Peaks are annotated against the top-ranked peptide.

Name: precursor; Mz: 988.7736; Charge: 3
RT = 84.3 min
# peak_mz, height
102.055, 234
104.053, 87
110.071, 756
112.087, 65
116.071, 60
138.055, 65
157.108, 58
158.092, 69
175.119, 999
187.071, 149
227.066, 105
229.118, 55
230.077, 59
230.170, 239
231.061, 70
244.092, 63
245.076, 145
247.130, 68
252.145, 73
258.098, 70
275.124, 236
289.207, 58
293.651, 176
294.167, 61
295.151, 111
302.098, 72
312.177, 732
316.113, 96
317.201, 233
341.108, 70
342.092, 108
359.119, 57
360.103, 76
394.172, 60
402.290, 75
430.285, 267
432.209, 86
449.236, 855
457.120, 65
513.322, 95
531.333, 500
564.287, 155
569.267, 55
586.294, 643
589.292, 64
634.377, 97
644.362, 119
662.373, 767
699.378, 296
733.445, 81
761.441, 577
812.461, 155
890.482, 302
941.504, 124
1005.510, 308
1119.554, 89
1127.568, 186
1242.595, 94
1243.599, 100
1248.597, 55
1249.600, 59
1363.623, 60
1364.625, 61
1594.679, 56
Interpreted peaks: 102.055 is immonium E, 104.053 is immonium M, 110.071 is immonium H, 112.087 is immonium R-NH3, 157.108 is y1-H2O, 158.092 is y1-NH3, 175.119 is y1, 187.071 is internal GE, 227.066 is internal ED-H2O, 229.118 is internal VE, 230.077 is internal DN, 230.170 is tag ion, 231.061 is internal DD, 244.092 is internal NE, 245.076 is internal ED, 247.130 is internal HH-CO, 275.124 is internal HH, 289.207 is a1, 293.651 is y4++, 294.167 is y2-H2O, 295.151 is y2-NH3, 302.098 is internal EDG, 312.177 is y2, 316.113 is internal GEE, 317.201 is b1, 341.108 is internal EDN-H2O, 342.092 is internal EDD-H2O, 359.119 is internal EDN, 360.103 is internal EDD, 402.290 is a2, 430.285 is b2, 432.209 is y3-NH3, 449.236 is y3, 513.322 is b3-H2O, 531.333 is b3, 564.287 is y9++, 569.267 is y4-NH3, 586.294 is y4, 634.377 is a4, 644.362 is b4-H2O, 662.373 is b4, 699.378 is y5, 733.445 is a5, 761.441 is b5, 812.461 is y6, 890.482 is b6, 941.504 is y7, 1005.510 is b7, 1119.554 is b8, 1127.568 is y9, 1242.595 is y10, 1243.599 is y10 isotope, 1248.597 is b9, 1249.600 is b9 isotope, 1363.623 is b10, 1364.625 is b10 isotope
Candidate: (tmt)-SLTMVEDNEDDDEDGEELLHHHR (0.99)
Chemical formula: C118[13C]4H187N34[15N]O49S
Calculated mass: 2963.3042 Da
Precursor mass error: -1.8 ppm
Explained intensity: 96%
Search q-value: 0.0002
Precursor neutral mass: 2963.299 Da
Order taken from the database: D11-E13, G15-E16

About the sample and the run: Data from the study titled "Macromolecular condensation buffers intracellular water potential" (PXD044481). The sample was obtained from Mus musculus. Conditions of this sample: material: primary lung fibroblasts; tmt channels: control, hypoosmotic, hyperosmotic, low temperature, high temperature (duplicates) mixed in one run. Protease used: trypsin. The mass spectrometer used was Q Exactive, with HCD as the fragmentation method.